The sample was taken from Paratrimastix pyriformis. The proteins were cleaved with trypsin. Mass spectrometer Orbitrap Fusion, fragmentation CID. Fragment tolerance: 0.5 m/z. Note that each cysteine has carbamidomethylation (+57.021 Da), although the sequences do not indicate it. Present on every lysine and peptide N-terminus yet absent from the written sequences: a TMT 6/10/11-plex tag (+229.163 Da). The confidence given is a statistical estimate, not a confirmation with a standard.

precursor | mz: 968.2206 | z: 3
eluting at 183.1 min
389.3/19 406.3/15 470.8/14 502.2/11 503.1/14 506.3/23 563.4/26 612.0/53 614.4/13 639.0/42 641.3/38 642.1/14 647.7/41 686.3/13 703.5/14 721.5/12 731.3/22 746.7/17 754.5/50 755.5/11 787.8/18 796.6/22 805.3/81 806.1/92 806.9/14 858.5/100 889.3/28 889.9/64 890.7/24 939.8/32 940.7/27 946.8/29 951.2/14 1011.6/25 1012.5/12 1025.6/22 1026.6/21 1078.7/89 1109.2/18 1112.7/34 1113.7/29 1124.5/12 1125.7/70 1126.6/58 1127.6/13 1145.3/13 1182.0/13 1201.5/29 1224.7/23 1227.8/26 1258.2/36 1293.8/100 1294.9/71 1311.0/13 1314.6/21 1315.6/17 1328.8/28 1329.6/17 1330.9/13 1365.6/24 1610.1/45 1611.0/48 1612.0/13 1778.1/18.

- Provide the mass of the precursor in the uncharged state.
  Neutral mass: 2901.640 Da; formula: (m/z − 1.00728) × 3.

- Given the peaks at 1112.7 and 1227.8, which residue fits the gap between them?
  The residue mass of aspartate (D) is 115.0, which matches the gap of 115.1.

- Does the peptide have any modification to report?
  No modifications to list.

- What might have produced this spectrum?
  * GVAALIGEANPAPALTDSPLEALLLTR [firm]

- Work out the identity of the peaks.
  1293.8 = b12, 805.3 = y15 2+, 1294.9 = b12 iso1, 1125.7 = b10, 889.9 = y17 2+, 1126.6 = b10 iso1, 612.0 = b11 2+, 754.5 = b6, 1611.0 = y15 iso1, 1610.1 = y15, 1112.7 = y10, 939.8 = b18 2+, 946.8 = y18 2+, 1113.7 = y10 iso1, 1201.5 = b23 2+, 1328.8 = y12, 563.4 = b10 2+, 1227.8 = y11, 1011.6 = b9, 796.6 = y15-H2O 2+, 1025.6 = y9, 1314.6 = b25 2+, 389.3 = y3, 1109.2 = b21 2+, 1778.1 = y17, 1329.6 = y12 iso1, 406.3 = b7 2+, 470.8 = b8 2+, 614.4 = y11 2+, 1012.5 = b9 iso1, 721.5 = y13 2+, 755.5 = b6 iso1

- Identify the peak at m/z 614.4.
  The ion observed at m/z 614.4 is y11 2+. It represents the last 11 residues (DSPLEALLLTR), charge 2+.

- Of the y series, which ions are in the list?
  y3, y9, y10, y11, y12, y13, y15, y17 and y18.

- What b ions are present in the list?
  b6, b7, b8, b9, b10, b11, b12, b18, b21, b23 and b25.